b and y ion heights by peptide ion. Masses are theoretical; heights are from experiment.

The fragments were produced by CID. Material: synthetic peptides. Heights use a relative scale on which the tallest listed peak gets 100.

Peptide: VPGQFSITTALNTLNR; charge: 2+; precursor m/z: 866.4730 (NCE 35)
	m_z=289.1619, i=2, annotation=y_2
	m_z=382.2085, i=6, annotation=b_4
	m_z=402.2459, i=8, annotation=y_3
	m_z=503.2936, i=8, annotation=y_4
	m_z=529.2769, i=7, annotation=b_5
	m_z=602.3383, i=2, annotation=y_11^2+
	m_z=616.3090, i=2, annotation=b_6
	m_z=617.3365, i=24, annotation=y_5
	m_z=729.3930, i=10, annotation=b_7
	m_z=730.4206, i=32, annotation=y_6
	m_z=801.4577, i=29, annotation=y_7
	m_z=816.9388, i=58, annotation=y_15^2+
	m_z=830.4407, i=3, annotation=b_8
	m_z=902.5054, i=36, annotation=y_8
	m_z=931.4883, i=2, annotation=b_9
	m_z=1002.5255, i=6, annotation=b_10
	m_z=1003.5531, i=100, annotation=y_9
	m_z=1115.6095, i=6, annotation=b_11
	m_z=1116.6372, i=32, annotation=y_10
	m_z=1203.6692, i=64, annotation=y_11
	m_z=1229.6525, i=4, annotation=b_12
	m_z=1350.7375, i=42, annotation=y_12
	m_z=1443.7842, i=2, annotation=b_14
	m_z=1478.7961, i=2, annotation=y_13
	m_z=1535.8176, i=16, annotation=y_14
	m_z=1557.8271, i=1, annotation=b_15

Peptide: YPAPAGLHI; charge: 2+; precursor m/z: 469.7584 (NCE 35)
	m_z=261.1234, i=41, annotation=b_2
	m_z=269.1608, i=9, annotation=y_2
	m_z=304.1818, i=24, annotation=y_6^2+
	m_z=332.1605, i=46, annotation=b_3
	m_z=339.7003, i=30, annotation=y_7^2+
	m_z=382.2449, i=2, annotation=y_3
	m_z=388.2267, i=94, annotation=y_8^2+
	m_z=404.2110, i=58, annotation=b_8^2+
	m_z=439.2664, i=4, annotation=y_4
	m_z=500.2504, i=2, annotation=b_5
	m_z=510.3035, i=8, annotation=y_5
	m_z=607.3562, i=100, annotation=y_6
	m_z=670.3559, i=11, annotation=b_7
	m_z=678.3933, i=58, annotation=y_7
	m_z=775.4461, i=13, annotation=y_8
	m_z=807.4148, i=5, annotation=b_8

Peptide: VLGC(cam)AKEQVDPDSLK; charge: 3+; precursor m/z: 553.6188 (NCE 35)
	m_z=213.1598, i=6, annotation=b_2
	m_z=443.7262, i=2, annotation=b_8^2+
	m_z=493.2604, i=3, annotation=b_9^2+
	m_z=501.2490, i=1, annotation=b_5
	m_z=559.3086, i=4, annotation=y_5
	m_z=615.3223, i=4, annotation=y_11^2+
	m_z=674.3356, i=4, annotation=y_6
	m_z=695.3376, i=3, annotation=y_12^2+
	m_z=723.8483, i=100, annotation=y_13^2+
	m_z=773.4039, i=3, annotation=y_7
	m_z=780.3903, i=8, annotation=y_14^2+

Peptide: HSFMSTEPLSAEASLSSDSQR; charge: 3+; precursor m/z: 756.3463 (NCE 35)
	m_z=225.0982, i=1, annotation=b_2
	m_z=296.6379, i=2, annotation=y_5^2+
	m_z=303.1775, i=5, annotation=y_2
	m_z=372.1666, i=1, annotation=b_3
	m_z=390.2096, i=12, annotation=y_3
	m_z=440.2120, i=1, annotation=y_8^2+
	m_z=459.1947, i=6, annotation=b_8^2+
	m_z=475.7305, i=2, annotation=y_9^2+
	m_z=503.2071, i=4, annotation=b_4
	m_z=505.2365, i=33, annotation=y_4
	m_z=515.7368, i=6, annotation=b_9^2+
	m_z=540.2518, i=1, annotation=y_10^2+
	m_z=559.2527, i=5, annotation=b_10^2+
	m_z=575.7704, i=7, annotation=y_11^2+
	m_z=590.2391, i=5, annotation=b_5
	m_z=592.2686, i=63, annotation=y_5
	m_z=594.7713, i=5, annotation=b_11^2+
	m_z=619.2864, i=5, annotation=y_12^2+
	m_z=659.2926, i=17, annotation=b_12^2+
	m_z=675.8284, i=4, annotation=y_13^2+
	m_z=679.3005, i=89, annotation=y_6
	m_z=691.2868, i=4, annotation=b_6
	m_z=694.8112, i=39, annotation=b_13^2+
	m_z=724.3548, i=13, annotation=y_14^2+
	m_z=738.3272, i=100, annotation=b_14^2+
	m_z=788.8761, i=1, annotation=y_15^2+
	m_z=792.3846, i=23, annotation=y_7
	m_z=794.8692, i=48, annotation=b_15^2+
	m_z=820.3294, i=36, annotation=b_7
	m_z=838.3853, i=93, annotation=b_16^2+
	m_z=839.4000, i=17, annotation=y_16^2+
	m_z=879.4166, i=22, annotation=y_8
	m_z=881.9012, i=10, annotation=b_17^2+
	m_z=882.9160, i=4, annotation=y_17^2+
	m_z=917.3822, i=8, annotation=b_8
	m_z=939.4147, i=24, annotation=b_18^2+
	m_z=950.4537, i=10, annotation=y_9
	m_z=982.9307, i=16, annotation=b_19^2+
	m_z=1021.9704, i=2, annotation=y_19^2+
	m_z=1030.4662, i=5, annotation=b_9
	m_z=1046.9601, i=20, annotation=b_20^2+
	m_z=1065.4865, i=1, annotation=y_20^2+
	m_z=1079.4963, i=5, annotation=y_10
	m_z=1117.4983, i=6, annotation=b_10
	m_z=1150.5334, i=1, annotation=y_11
	m_z=1188.5354, i=2, annotation=b_11
	m_z=1237.5656, i=1, annotation=y_12
	m_z=1317.5780, i=2, annotation=b_12
	m_z=1388.6151, i=4, annotation=b_13
	m_z=1475.6471, i=1, annotation=b_14

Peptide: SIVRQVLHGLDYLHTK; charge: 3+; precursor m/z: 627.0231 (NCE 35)
	m_z=201.1234, i=3, annotation=b_2
	m_z=228.6501, i=1, annotation=b_4^2+
	m_z=248.1605, i=8, annotation=y_2
	m_z=249.6554, i=3, annotation=y_4^2+
	m_z=300.1918, i=3, annotation=b_3
	m_z=331.1870, i=1, annotation=y_5^2+
	m_z=342.2136, i=6, annotation=b_6^2+
	m_z=385.2194, i=10, annotation=y_3
	m_z=388.7005, i=1, annotation=y_6^2+
	m_z=398.7556, i=3, annotation=b_7^2+
	m_z=445.2425, i=6, annotation=y_7^2+
	m_z=456.2929, i=6, annotation=b_4
	m_z=467.2851, i=44, annotation=b_8^2+
	m_z=473.7533, i=11, annotation=y_8^2+
	m_z=495.7958, i=61, annotation=b_9^2+
	m_z=498.3035, i=8, annotation=y_4
	m_z=542.2827, i=46, annotation=y_9^2+
	m_z=552.3378, i=23, annotation=b_10^2+
	m_z=584.3515, i=25, annotation=b_5
	m_z=598.8248, i=23, annotation=y_10^2+
	m_z=609.8513, i=100, annotation=b_11^2+
	m_z=648.3589, i=6, annotation=y_11^2+
	m_z=661.3668, i=27, annotation=y_5
	m_z=683.4199, i=21, annotation=b_6
	m_z=691.3830, i=28, annotation=b_12^2+
	m_z=712.3882, i=6, annotation=y_12^2+
	m_z=747.9250, i=51, annotation=b_13^2+
	m_z=776.3937, i=23, annotation=y_6
	m_z=790.4388, i=14, annotation=y_13^2+
	m_z=796.5040, i=75, annotation=b_7
	m_z=816.4545, i=37, annotation=b_14^2+
	m_z=839.9730, i=13, annotation=y_14^2+
	m_z=866.9783, i=15, annotation=b_15^2+
	m_z=889.4778, i=11, annotation=y_7
	m_z=896.5151, i=3, annotation=y_15^2+
	m_z=933.5629, i=6, annotation=b_8
	m_z=946.4993, i=45, annotation=y_8
	m_z=990.5844, i=3, annotation=b_9
	m_z=1083.5582, i=10, annotation=y_9
	m_z=1494.8428, i=3, annotation=b_13

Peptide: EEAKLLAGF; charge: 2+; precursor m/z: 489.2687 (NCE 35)
	m_z=166.0863, i=44, annotation=y_1
	m_z=223.1077, i=76, annotation=y_2
	m_z=259.0925, i=3, annotation=b_2
	m_z=294.1448, i=100, annotation=y_3
	m_z=360.2262, i=3, annotation=y_7^2+
	m_z=407.2289, i=26, annotation=y_4
	m_z=458.2245, i=3, annotation=b_4
	m_z=520.3130, i=56, annotation=y_5
	m_z=648.4079, i=15, annotation=y_6
	m_z=684.3926, i=5, annotation=b_6
	m_z=719.4450, i=17, annotation=y_7
	m_z=755.4298, i=4, annotation=b_7
	m_z=812.4512, i=5, annotation=b_8

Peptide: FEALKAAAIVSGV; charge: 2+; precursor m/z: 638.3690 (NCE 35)
	m_z=262.1397, i=28, annotation=y_3
	m_z=277.1183, i=6, annotation=b_2
	m_z=348.1554, i=6, annotation=b_3
	m_z=361.2082, i=37, annotation=y_4
	m_z=408.2529, i=2, annotation=y_9^2+
	m_z=458.2686, i=6, annotation=b_9^2+
	m_z=461.2395, i=8, annotation=b_4
	m_z=464.7949, i=1, annotation=y_10^2+
	m_z=474.2922, i=18, annotation=y_5
	m_z=500.3135, i=2, annotation=y_11^2+
	m_z=507.8028, i=25, annotation=b_10^2+
	m_z=545.3293, i=25, annotation=y_6
	m_z=551.3188, i=32, annotation=b_11^2+
	m_z=564.8348, i=5, annotation=y_12^2+
	m_z=579.8295, i=43, annotation=b_12^2+
	m_z=589.3344, i=10, annotation=b_5
	m_z=616.3665, i=20, annotation=y_7
	m_z=660.3715, i=6, annotation=b_6
	m_z=687.4036, i=6, annotation=y_8
	m_z=731.4086, i=31, annotation=b_7
	m_z=802.4457, i=27, annotation=b_8
	m_z=815.4985, i=10, annotation=y_9
	m_z=915.5298, i=100, annotation=b_9
	m_z=928.5826, i=6, annotation=y_10
	m_z=999.6197, i=13, annotation=y_11
	m_z=1014.5983, i=88, annotation=b_10
	m_z=1101.6302, i=6, annotation=b_11
	m_z=1128.6624, i=1, annotation=y_12
	m_z=1158.6517, i=4, annotation=b_12

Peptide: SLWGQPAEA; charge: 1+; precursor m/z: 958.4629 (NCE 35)
	m_z=387.2027, i=62, annotation=b_3
	m_z=444.2242, i=5, annotation=b_4
	m_z=515.2460, i=4, annotation=y_5
	m_z=572.2827, i=57, annotation=b_5
	m_z=669.3355, i=8, annotation=b_6
	m_z=740.3726, i=19, annotation=b_7
	m_z=758.3468, i=36, annotation=y_7
	m_z=869.4152, i=100, annotation=b_8

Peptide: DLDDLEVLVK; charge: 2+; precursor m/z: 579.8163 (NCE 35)
	m_z=229.1183, i=22, annotation=b_2
	m_z=246.1812, i=10, annotation=y_2
	m_z=344.1452, i=11, annotation=b_3
	m_z=359.2653, i=15, annotation=y_3
	m_z=458.3337, i=14, annotation=y_4
	m_z=459.1722, i=14, annotation=b_4
	m_z=465.7608, i=2, annotation=y_8^2+
	m_z=522.3028, i=2, annotation=y_9^2+
	m_z=572.2562, i=15, annotation=b_5
	m_z=587.3763, i=25, annotation=y_5
	m_z=700.4603, i=15, annotation=y_6
	m_z=701.2988, i=14, annotation=b_6
	m_z=800.3672, i=11, annotation=b_7
	m_z=815.4873, i=25, annotation=y_7
	m_z=913.4513, i=17, annotation=b_8
	m_z=930.5142, i=100, annotation=y_8
	m_z=1012.5197, i=25, annotation=b_9

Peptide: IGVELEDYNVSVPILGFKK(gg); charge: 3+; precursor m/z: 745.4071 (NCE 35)
	m_z=261.1557, i=6, annotation=y_1
	m_z=268.6632, i=1, annotation=y_3^2+
	m_z=270.1812, i=2, annotation=b_3
	m_z=297.1739, i=2, annotation=y_4^2+
	m_z=353.7159, i=3, annotation=y_5^2+
	m_z=389.2507, i=5, annotation=y_2
	m_z=399.2238, i=12, annotation=b_4
	m_z=410.2580, i=2, annotation=y_6^2+
	m_z=458.7844, i=86, annotation=y_7^2+
	m_z=508.3186, i=3, annotation=y_8^2+
	m_z=512.3079, i=8, annotation=b_5
	m_z=536.3191, i=11, annotation=y_3
	m_z=593.3406, i=61, annotation=y_4
	m_z=601.3688, i=39, annotation=y_10^2+
	m_z=641.3505, i=14, annotation=b_6
	m_z=658.3903, i=10, annotation=y_11^2+
	m_z=706.4246, i=50, annotation=y_5
	m_z=756.3774, i=8, annotation=b_7
	m_z=797.4354, i=8, annotation=y_13^2+
	m_z=819.5087, i=7, annotation=y_6
	m_z=861.9567, i=25, annotation=y_14^2+
	m_z=916.5615, i=100, annotation=y_7
	m_z=918.4987, i=39, annotation=y_15^2+
	m_z=919.4407, i=17, annotation=b_8
	m_z=983.0200, i=27, annotation=y_16^2+
	m_z=987.5328, i=6, annotation=b_18^2+
	m_z=1015.6299, i=5, annotation=y_8
	m_z=1032.5542, i=11, annotation=y_17^2+
	m_z=1033.4836, i=12, annotation=b_9
	m_z=1061.0649, i=10, annotation=y_18^2+
	m_z=1102.6619, i=6, annotation=y_9
	m_z=1132.5521, i=9, annotation=b_10
	m_z=1201.7303, i=26, annotation=y_10
	m_z=1219.5841, i=6, annotation=b_11
	m_z=1315.7732, i=2, annotation=y_11
	m_z=1318.6525, i=17, annotation=b_12
	m_z=1528.7893, i=2, annotation=b_14

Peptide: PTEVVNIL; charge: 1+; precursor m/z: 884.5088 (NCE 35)
	m_z=328.1503, i=4, annotation=b_3
	m_z=427.2187, i=11, annotation=b_4
	m_z=526.2871, i=15, annotation=b_5
	m_z=640.3301, i=19, annotation=b_6
	m_z=753.4141, i=100, annotation=b_7

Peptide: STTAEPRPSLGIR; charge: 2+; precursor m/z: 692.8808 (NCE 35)
	m_z=345.2245, i=1, annotation=y_3
	m_z=448.2773, i=100, annotation=y_8^2+
	m_z=458.3085, i=1, annotation=y_4
	m_z=545.3406, i=1, annotation=y_5
	m_z=548.3171, i=2, annotation=y_10^2+
	m_z=598.8409, i=2, annotation=y_11^2+
	m_z=642.3933, i=25, annotation=y_6
	m_z=649.3647, i=2, annotation=y_12^2+
	m_z=743.3682, i=7, annotation=b_7
	m_z=895.5472, i=3, annotation=y_8
	m_z=1040.5371, i=2, annotation=b_10
	m_z=1097.5586, i=3, annotation=b_11
	m_z=1210.6426, i=11, annotation=b_12